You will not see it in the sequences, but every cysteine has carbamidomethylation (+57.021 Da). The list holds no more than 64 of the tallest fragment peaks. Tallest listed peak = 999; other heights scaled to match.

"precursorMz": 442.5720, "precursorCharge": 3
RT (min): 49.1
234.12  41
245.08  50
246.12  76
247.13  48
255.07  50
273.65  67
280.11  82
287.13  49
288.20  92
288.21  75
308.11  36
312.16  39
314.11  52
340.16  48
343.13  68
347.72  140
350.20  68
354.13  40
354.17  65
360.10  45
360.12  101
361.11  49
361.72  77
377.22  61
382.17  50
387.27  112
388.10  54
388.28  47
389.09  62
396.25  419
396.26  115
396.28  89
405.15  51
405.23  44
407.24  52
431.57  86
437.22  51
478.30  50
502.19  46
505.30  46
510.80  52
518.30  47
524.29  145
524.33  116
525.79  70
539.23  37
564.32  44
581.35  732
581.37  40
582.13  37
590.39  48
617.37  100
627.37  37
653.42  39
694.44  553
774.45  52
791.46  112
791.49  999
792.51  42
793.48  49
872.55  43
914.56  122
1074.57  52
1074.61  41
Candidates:
1. NFCLPLGHVLR - 99%
Elemental formula: C60H96N18O14S | Theoretical neutral mass: 1324.7074 Da | Precursor mass error: -10.0 ppm | Explained intensity: 54% | Cleavages seen: 6 of 10 | Protein: Small ribosomal subunit protein eS4 (rps4e, A0ABY6HV52) | Protein's organism: Candidatus Lokiarchaeum
Ions assigned: 234.12 a2+, 288.21 y2+, 347.72 y6++, 387.27 y3+, 396.25 y7++, 407.24 internal-LGHV, 524.29 y9-NH3++, 524.33 y4+, 564.32 y5-NH3+, 581.35 y5+, 694.44 y6+, 774.45 y7-NH3+, 791.49 y7+

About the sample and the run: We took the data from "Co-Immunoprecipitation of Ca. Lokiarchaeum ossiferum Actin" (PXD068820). The origin of the sample is Candidatus Lokiarchaeum ossiferum. Recorded for this sample: material: formaldehyde-crosslinked cell lysate; treatment: anti-Lokiactin antibody pull-down; extract: immunoprecipitation, on-bead digest. The peptides come from proteins digested with trypsin. MS used: timsTOF HT.